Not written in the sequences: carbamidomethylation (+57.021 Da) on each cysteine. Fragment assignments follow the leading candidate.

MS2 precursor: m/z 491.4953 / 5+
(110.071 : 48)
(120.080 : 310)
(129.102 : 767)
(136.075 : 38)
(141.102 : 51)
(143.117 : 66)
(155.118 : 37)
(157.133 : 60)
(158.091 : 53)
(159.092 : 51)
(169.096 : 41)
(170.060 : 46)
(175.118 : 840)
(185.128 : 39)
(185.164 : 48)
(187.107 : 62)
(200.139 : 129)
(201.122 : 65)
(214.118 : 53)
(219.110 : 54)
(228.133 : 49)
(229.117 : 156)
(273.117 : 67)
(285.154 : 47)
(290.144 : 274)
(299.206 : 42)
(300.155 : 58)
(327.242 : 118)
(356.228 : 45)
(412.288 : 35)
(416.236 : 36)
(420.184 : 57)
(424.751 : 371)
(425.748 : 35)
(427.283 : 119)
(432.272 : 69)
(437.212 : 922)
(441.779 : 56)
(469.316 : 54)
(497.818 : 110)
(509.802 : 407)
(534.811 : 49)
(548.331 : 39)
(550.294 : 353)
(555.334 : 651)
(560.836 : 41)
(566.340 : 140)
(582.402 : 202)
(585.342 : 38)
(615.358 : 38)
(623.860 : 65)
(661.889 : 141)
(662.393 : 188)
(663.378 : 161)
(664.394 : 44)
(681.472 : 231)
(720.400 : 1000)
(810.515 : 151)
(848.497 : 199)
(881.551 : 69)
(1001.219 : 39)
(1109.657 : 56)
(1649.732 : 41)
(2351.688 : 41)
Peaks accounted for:
| m/z | ion |
|---|---|
| 175.118 | y1 |
| 290.144 | y2 |
| 437.212 | y3 |
| 219.110 | y3 2+ |
| 550.294 | y4 |
| 663.378 | y5 |
| 720.400 | y6 |
| 848.497 | y7 |
| 424.751 | y7 2+ |
| 509.802 | y9 2+ |
| 566.340 | y10 2+ |
| 582.402 | b5 |
| 681.472 | b6 |
| 810.515 | b7 |
| 881.551 | b8 |
| 497.818 | b9 2+ |
| 1109.657 | b10 |
| 555.334 | b10 2+ |
| 661.889 | b12 2+ |
| 158.091 | y1-NH3 |
| 273.117 | y2-NH3 |
| 420.184 | y3-NH3 |
| 416.236 | y7-NH3 2+ |
| 432.272 | b8-H2O 2+ |
| 157.133 | internal-AL-CO |
| 185.128 | internal-AL |
| 200.139 | internal-NI-CO |
| 201.122 | internal-VE-CO |
| 214.118 | internal-VN |
| 228.133 | internal-NI |
| 229.117 | internal-VE |
| 285.154 | internal-NIG |
| 299.206 | internal-GIK |
| 300.155 | internal-VEA |
| 356.228 | internal-GIKG |
| 412.288 | internal-IGIK |
| 120.080 | imm(F) |
| 662.393 | b12 2+ M+1 |
Plausible peptides:
#1 ARKLLVEALDVNIGIKGLIFDR | 0.99
Bonds covered: 15 of 21
Neutral mass: 2452.440 Da

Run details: Species sampled: Homo sapiens. The protease here was trypsin. Note that fragmentation was by HCD.